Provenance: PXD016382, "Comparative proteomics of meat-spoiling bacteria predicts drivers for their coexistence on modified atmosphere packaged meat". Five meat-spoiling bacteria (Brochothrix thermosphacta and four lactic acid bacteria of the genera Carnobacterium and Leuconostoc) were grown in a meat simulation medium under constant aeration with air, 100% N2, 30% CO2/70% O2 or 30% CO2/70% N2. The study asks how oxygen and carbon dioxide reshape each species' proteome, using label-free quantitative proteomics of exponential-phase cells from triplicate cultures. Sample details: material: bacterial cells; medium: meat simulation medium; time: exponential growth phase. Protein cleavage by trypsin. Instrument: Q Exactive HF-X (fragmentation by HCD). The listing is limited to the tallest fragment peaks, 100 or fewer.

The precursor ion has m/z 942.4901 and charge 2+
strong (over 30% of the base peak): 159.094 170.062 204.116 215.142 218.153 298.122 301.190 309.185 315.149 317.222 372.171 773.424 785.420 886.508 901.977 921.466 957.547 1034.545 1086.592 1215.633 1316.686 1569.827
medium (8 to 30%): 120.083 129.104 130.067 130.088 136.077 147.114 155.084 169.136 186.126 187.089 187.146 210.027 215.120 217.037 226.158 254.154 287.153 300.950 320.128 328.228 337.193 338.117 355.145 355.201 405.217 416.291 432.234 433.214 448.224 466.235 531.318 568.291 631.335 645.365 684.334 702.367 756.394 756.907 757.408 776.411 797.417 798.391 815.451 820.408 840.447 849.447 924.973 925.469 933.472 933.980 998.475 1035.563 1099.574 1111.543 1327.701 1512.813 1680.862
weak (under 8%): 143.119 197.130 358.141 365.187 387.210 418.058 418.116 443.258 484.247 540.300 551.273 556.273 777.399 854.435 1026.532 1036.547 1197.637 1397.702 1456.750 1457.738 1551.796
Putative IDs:
1. WQGPVTEEAIQNDVVAK (high)
Modified residues: none
Explained intensity: 56%
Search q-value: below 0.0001
From protein: Cell division protein FtsK (KII88_07375, A0AB35G0E8)
Position in protein: 267-283
Observed mass: 1882.966 Da
Residues whose order the peaks leave open: P4-V5
Annotated peaks: 129.104 y1-H2O | 130.088 y1-NH3 | 147.114 y1 | 155.084 int GP | 159.094 immonium W | 169.136 int PV-CO | 197.130 int PV | 218.153 y2 | 254.154 int GPV | 287.153 a2 | 298.122 b2-NH3 | 315.149 b2 | 317.222 y3 | 355.145 b3-NH3 | 355.201 int GPVT | 358.141 int QND | 372.171 b3 | 416.291 y4 | 531.318 y5 | 540.300 a5 | 551.273 b5-NH3 | 568.291 b5 | 645.365 y6 | 756.394 y7-NH3 | 756.907 y14(2+) | 757.408 y14(2+) iso1 | 773.424 y7 | 776.411 y15-H2O(2+) | 785.420 y15(2+) | 798.391 b7 | 840.447 y16-H2O(2+) | 849.447 y16(2+) | 886.508 y8 | 933.980 p-NH3(2+) | 957.547 y9 | 998.475 b9 | 1086.592 y10 | 1215.633 y11 | 1316.686 y12 | 1512.813 y14 | 1569.827 y15 | 1680.862 y16-NH3
Likely co-fragmented peptide: TLIVENNGQVLAAQMPGK [z=2] - 215.142 b2 | 301.190 y3 | 328.228 b3 | 432.234 y4 | 631.335 y6 | 702.367 y7 | 815.451 y8 | 1327.701 y13